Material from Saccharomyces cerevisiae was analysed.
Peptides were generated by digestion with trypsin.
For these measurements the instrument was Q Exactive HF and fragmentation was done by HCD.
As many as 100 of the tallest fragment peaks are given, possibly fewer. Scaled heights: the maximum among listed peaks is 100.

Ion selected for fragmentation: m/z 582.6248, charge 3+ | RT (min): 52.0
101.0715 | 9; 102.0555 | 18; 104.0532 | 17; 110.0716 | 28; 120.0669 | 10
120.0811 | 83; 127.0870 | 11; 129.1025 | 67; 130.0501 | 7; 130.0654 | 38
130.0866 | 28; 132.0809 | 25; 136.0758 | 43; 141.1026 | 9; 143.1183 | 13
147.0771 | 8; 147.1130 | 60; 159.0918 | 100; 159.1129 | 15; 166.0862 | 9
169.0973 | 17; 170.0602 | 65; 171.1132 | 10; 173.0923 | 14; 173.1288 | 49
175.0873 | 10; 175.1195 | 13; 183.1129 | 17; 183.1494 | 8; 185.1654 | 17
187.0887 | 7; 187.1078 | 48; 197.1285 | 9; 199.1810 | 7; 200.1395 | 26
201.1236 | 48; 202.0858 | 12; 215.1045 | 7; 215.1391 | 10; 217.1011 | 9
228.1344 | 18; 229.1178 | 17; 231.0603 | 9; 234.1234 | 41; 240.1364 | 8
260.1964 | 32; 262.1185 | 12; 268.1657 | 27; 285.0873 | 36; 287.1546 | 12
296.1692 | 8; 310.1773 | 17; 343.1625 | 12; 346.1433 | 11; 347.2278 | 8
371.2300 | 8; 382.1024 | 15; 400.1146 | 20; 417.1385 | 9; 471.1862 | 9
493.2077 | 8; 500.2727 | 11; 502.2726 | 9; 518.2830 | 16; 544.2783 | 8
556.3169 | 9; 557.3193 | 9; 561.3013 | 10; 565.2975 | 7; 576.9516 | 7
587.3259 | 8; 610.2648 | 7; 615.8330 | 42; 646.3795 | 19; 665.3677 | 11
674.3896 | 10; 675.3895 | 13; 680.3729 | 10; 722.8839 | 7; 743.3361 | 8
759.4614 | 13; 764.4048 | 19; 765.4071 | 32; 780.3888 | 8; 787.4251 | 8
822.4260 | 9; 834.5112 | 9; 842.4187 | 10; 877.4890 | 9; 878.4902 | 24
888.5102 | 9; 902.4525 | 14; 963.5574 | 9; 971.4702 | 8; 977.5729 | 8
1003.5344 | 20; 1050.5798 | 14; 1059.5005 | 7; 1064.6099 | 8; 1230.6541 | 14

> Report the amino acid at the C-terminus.
It is lysine (K).

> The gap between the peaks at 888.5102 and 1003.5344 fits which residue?
Subtraction gives 115.0242, which matches the residue mass of aspartate (D) (115.0269).

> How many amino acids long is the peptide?
It has 15 residues.

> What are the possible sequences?
- WDDVGGLDEIKEELK: 0.99

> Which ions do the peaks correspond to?
159.0918 (immonium W), 129.1025 (y1-H2O), 147.1130 (y1), 615.8330 (y11²⁺), 260.1964 (y2), 130.0866 (y1-NH3), 1003.5344 (y8), 646.3795 (y5), 228.1344 (int. GGL), 102.0555 (immonium E), 518.2830 (y4), 1230.6541 (y11), 759.4614 (y6), 343.1625 (int. GGLD), 500.2727 (y4-H2O), 665.3677 (y12²⁺), 888.5102 (y7), 417.1385 (b3), 502.2726 (y8²⁺), 780.3888 (y14²⁺), 743.3361 (b7), 371.2300 (y3-H2O), 587.3259 (y10²⁺), 722.8839 (y13²⁺), 576.9516 (p-NH3³⁺)

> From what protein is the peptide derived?
Cell division control protein 48 (CDC48, P25694), residues 486 to 500.